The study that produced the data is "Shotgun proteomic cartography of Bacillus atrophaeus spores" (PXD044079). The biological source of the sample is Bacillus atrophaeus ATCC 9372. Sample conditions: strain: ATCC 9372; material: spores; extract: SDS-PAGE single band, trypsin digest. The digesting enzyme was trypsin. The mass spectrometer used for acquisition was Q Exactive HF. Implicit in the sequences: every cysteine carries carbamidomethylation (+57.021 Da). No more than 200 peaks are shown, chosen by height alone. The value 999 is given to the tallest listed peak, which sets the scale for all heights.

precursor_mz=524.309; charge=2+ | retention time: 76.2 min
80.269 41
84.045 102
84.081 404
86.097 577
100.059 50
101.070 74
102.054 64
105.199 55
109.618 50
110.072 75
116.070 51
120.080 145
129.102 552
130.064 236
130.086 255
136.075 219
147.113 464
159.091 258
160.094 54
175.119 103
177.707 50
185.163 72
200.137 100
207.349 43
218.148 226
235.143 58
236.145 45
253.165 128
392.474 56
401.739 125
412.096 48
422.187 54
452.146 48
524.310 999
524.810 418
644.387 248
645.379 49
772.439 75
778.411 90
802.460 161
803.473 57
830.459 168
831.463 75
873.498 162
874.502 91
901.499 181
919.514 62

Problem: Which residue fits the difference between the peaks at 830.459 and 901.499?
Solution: Gap of 71.040 observed, consistent with residue mass 71.037 for alanine (A).

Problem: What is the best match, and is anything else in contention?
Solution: IRFGLGWAK [very strong]

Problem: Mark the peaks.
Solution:
mz,ion
84.081,K-NH3 immonium
86.097,L/I immonium
120.080,F immonium
129.102,y1-H2O
130.086,y1-NH3
147.113,y1
159.091,W immonium
160.094,W immonium iso1
200.137,y2-H2O
218.148,y2
253.165,b2-NH3
644.387,b6
778.411,y7
830.459,b7
831.463,b7 iso1
873.498,a8
874.502,a8 iso1
901.499,b8

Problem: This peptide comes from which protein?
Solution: Dehydrogenase (BATR1942_18190, A0ABM5M369), residues 328 to 336.

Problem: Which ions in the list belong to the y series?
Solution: y1, y2 and y7.

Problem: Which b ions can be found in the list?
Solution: b6, b7 and b8.

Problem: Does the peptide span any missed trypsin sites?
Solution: 1, located after R2.